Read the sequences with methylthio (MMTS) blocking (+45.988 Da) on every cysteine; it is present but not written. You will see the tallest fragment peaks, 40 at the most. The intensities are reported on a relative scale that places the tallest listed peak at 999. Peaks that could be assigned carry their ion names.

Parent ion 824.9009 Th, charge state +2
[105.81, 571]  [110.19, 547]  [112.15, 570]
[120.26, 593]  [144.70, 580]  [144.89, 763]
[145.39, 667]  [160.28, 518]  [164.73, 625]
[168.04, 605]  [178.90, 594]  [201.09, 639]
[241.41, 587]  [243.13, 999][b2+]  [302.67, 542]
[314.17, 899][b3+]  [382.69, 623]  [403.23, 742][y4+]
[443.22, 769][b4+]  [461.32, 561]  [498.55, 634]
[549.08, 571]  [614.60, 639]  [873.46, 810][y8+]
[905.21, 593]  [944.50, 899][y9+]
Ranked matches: {"[Formyl]-TIAECLADELINAAK": "possible"}
Observed mass: 1647.787 Da

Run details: Material from Mus musculus was analysed. Sample details: strain: C57BL/6; material: pancreas; health: normal; extract: extracellular matrix proteins. Proteins were digested with trypsin. Instrument | Q Exactive HF-X.